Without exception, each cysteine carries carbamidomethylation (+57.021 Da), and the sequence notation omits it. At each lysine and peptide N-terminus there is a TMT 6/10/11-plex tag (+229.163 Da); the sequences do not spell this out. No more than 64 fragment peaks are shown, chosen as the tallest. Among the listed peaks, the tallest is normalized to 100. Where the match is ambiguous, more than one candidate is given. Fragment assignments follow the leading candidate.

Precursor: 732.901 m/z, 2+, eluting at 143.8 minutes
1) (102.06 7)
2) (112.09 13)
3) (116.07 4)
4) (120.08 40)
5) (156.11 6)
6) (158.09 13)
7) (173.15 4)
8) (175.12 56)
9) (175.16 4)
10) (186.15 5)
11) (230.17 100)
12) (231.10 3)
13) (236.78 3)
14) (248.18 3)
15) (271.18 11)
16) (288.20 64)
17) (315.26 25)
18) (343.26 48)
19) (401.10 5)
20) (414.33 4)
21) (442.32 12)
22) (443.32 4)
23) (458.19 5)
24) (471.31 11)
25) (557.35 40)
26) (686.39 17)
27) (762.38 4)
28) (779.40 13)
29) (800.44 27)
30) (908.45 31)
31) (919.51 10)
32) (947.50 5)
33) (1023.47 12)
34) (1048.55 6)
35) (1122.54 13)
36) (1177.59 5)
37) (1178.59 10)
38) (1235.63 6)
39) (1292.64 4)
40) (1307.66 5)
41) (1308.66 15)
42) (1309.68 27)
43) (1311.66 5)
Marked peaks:
102.06 → immonium E
112.09 → immonium R-17
120.08 → immonium F
158.09 → y1-17
175.12 → y1
230.17 → intact tag
231.10 → internal TE
271.18 → y2-17
288.20 → y2
315.26 → a1
343.26 → b1
414.33 → a2
442.32 → b2
458.19 → internal VDEN
557.35 → b3
686.39 → b4
762.38 → y6-17
779.40 → y6
800.44 → b5
908.45 → y7
919.51 → a6
947.50 → b6
1023.47 → y8
1048.55 → b7
1122.54 → y9
1177.59 → b8
Candidate peptides: {"LVDENFTELR": "99%"}
Modifications: only the fixed ones
Backbone bonds with an ion: 9 of 9
From protein: Ubiquitin-conjugating enzyme E2 K (Ube2k, P61087)
Observed mass: 1463.787 Da
Peptide ends: one end was not made by the enzyme
Residues the ladder does not order: none

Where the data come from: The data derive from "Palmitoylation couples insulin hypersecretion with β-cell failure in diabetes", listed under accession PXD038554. Sample origin: Mus musculus. Experimental condition: material: pancreatic islets; extract: acyl-RAC palmitoylated protein enrichment. Digestion was done with trypsin. The experiment used Q Exactive HF as its mass spectrometer.